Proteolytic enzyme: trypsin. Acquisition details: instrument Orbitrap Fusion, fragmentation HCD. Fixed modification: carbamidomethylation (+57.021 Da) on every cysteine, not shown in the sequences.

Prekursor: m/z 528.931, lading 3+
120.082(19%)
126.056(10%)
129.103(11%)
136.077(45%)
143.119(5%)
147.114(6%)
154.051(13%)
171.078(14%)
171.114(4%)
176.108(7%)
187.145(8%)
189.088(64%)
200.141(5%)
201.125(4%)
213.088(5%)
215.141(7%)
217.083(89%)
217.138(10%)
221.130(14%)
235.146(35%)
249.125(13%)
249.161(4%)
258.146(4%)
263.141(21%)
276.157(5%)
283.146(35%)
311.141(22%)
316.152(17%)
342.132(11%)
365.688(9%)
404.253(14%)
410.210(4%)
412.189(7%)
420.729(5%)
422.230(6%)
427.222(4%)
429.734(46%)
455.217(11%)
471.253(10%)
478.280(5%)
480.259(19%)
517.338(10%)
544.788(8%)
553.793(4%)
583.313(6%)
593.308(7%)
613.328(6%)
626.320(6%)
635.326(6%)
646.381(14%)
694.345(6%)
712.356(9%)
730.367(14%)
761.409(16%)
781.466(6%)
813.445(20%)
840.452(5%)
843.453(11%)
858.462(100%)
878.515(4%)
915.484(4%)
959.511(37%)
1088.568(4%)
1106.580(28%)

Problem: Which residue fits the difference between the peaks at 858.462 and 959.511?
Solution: They sit 101.049 apart, and that matches threonine (T) (residue mass 101.048).

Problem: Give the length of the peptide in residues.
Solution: The peptide is 13 residues long.

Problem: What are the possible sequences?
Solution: SEVYFTPDEIKEK (very strong)

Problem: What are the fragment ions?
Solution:
- Imm-F, 120.082
- y1-H2O, 129.103
- Imm-Y, 136.077
- y1, 147.114
- a2, 189.088
- PD internal, 213.088
- b2, 217.083
- FT-CO internal, 221.130
- VY-CO internal, 235.146
- FT internal, 249.125
- y2-H2O, 258.146
- VY internal, 263.141
- y2, 276.157
- YF-CO internal, 283.146
- YF internal, 311.141
- b3, 316.152
- PDE internal, 342.132
- y3, 404.253
- VYF internal, 410.210
- YFT internal, 412.189
- y7-H2O 2+, 420.729
- y7 2+, 429.734
- PDEI internal, 455.217
- y8-H2O 2+, 471.253
- y8 2+, 480.259
- y4, 517.338
- y9-H2O 2+, 544.788
- y9 2+, 553.793
- PDEIK internal, 583.313
- y10-H2O 2+, 626.320
- y10 2+, 635.326
- y5, 646.381
- PDEIKE internal, 712.356
- y6, 761.409
- y7-H2O, 840.452
- y7, 858.462
- y8, 959.511
- y9-H2O, 1088.568
- y9, 1106.580